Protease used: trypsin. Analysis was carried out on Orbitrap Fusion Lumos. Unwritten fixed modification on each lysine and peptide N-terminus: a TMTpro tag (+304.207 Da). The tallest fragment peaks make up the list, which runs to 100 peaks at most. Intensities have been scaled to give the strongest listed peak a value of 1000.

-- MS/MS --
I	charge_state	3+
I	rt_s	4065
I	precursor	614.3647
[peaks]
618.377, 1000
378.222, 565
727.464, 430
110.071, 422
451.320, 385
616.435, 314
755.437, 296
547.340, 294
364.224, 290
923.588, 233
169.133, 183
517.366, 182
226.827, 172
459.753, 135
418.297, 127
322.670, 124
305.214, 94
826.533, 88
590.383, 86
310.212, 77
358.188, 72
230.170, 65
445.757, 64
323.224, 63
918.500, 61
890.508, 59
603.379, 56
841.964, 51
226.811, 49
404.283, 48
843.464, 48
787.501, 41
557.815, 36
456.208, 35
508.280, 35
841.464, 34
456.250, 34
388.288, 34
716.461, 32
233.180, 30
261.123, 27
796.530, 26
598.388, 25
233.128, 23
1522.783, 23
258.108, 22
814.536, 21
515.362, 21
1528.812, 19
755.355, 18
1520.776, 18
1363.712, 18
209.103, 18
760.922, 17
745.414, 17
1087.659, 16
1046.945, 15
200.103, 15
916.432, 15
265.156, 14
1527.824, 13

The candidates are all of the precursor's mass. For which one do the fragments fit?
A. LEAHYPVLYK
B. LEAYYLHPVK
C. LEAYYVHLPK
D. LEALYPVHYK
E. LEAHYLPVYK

Which one? A, LEAHYPVLYK. b and y ions matched in the spectrum: 13 for A, 4 for B, 4 for C, 4 for D and 9 for E.

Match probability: 0.99
Fragment matches: 110.07 [imm(H)] | 209.10 [int. AH] | 233.13 [int. YP-28] | 261.12 [int. YP] | 305.21 [whole tag] | 310.21 [int. PVL] | 378.22 [b4^2] | 418.30 [b1] | 451.32 [y1] | 459.75 [b5^2] | 508.28 [b6^2] | 547.34 [b2] | 557.82 [b7^2] | 590.38 [a3] | 618.38 [b3] | 727.46 [y3] | 755.44 [b4] | 826.53 [y4] | 890.51 [a5] | 918.50 [b5] | 923.59 [y5]